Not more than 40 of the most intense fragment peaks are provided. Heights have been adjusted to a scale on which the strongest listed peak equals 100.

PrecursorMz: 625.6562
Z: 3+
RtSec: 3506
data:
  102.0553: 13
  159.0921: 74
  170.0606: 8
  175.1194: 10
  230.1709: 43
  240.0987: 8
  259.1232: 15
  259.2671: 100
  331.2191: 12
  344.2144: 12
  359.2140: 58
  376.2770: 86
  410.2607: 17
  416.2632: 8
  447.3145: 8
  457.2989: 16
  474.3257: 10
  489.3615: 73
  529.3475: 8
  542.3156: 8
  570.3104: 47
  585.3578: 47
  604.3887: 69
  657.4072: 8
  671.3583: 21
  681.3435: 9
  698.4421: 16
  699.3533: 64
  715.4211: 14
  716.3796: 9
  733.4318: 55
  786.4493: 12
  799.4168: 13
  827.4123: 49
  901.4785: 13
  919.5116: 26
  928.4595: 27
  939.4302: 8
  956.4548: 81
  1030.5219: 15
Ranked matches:
1) [TMT6plex]-EPNEQEWEDLK[TMT6plex] - almost certain
Mods: a TMT 6/10/11-plex tag on the N-terminus and a TMT 6/10/11-plex tag on K11
Formula: C77[13C]8H129N17[15N]2O28
Calculated monoisotopic mass: 1873.9464 Da
Explained intensity: 71%
From protein: Bifunctional purine biosynthesis protein PurH (purH, P12048)
Protein positions: 394-404
Annotation: 376.2770 = y1, 956.4548 = b6, 159.0921 = imm. W, 489.3615 = y2, 604.3887 = y3, 699.3533 = b4, 359.2140 = b1, 733.4318 = y4, 827.4123 = b5, 570.3104 = b3, 230.1709 = tag ion, 928.4595 = a6, 919.5116 = y5, 671.3583 = a4, 715.4211 = y4-H2O, 799.4168 = a5, 102.0553 = imm. E, 331.2191 = a1, 681.3435 = b4-H2O, 939.4302 = b6-NH3, 542.3156 = a3

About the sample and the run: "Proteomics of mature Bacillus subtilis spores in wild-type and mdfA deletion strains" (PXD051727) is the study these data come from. Species of origin: Bacillus subtilis PY79. Proteins were proteolysed with trypsin. MS instrument: Orbitrap Fusion.